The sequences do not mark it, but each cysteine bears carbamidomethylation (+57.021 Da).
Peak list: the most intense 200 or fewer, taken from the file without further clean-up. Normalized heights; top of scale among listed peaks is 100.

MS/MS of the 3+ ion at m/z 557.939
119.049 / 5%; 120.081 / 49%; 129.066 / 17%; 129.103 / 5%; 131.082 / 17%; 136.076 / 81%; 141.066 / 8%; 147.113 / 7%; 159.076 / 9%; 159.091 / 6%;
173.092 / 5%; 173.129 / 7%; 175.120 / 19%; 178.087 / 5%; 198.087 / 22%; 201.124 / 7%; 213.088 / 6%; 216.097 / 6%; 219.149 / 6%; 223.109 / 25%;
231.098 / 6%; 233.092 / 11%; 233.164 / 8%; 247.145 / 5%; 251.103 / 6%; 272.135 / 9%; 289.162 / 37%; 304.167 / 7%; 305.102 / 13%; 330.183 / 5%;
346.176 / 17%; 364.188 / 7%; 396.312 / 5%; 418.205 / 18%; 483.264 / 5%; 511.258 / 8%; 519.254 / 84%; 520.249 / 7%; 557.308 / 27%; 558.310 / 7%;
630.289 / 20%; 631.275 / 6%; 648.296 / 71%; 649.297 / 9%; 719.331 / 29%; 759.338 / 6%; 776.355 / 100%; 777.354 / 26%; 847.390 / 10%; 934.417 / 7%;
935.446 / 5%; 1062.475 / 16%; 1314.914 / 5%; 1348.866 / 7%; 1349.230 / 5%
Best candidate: YSLFVGASAGAETENR, probability 99%
Modifications: none
Elemental formula: C72H110N20O26
Matched intensity: 86%
Bond coverage: 13 of 15
Protein: Acetyl-CoA hydrolase (SMACR_09176, A0A8S8ZFY2)
Protein's organism: Sordaria macrospora
Precursor neutral mass: 1670.795 Da
Order not shown by the fragments: Y1-S2, G6-A7
Fragment ions: y7 at 776.355; y4 at 519.254; immonium Y at 136.076; y5 at 648.296; immonium F at 120.081; y2 at 289.162; y6 at 719.331; y7 isotope at 777.354; a2 at 223.109; int GAS-H2O at 198.087; y5-H2O at 630.289; y1 at 175.120; y3 at 418.205; b3-H2O at 346.176; int GA at 129.066; int AS-CO at 131.082; y11 at 1062.475; b2-H2O at 233.092; y8 at 847.390; y2-NH3 at 272.135; int AS at 159.076; y5 isotope at 649.297; int AS-H2O at 141.066; b4 at 511.258; int FVG at 304.167; y9 at 934.417; int SL-CO at 173.129; b3 at 364.188; int SL at 201.124; int FV-CO at 219.149; y5-NH3 at 631.275; int GAS at 216.097; int ET at 231.098; b2 at 251.103; int ET-H2O at 213.088; a4 at 483.264; int FV at 247.145

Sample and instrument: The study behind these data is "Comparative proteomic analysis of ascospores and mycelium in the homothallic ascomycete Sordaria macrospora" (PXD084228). Species: Sordaria macrospora. Sample conditions: genotype: wild type; medium: SWG medium. The sample was digested using trypsin. Note that the data were acquired on Q Exactive HF with HCD fragmentation.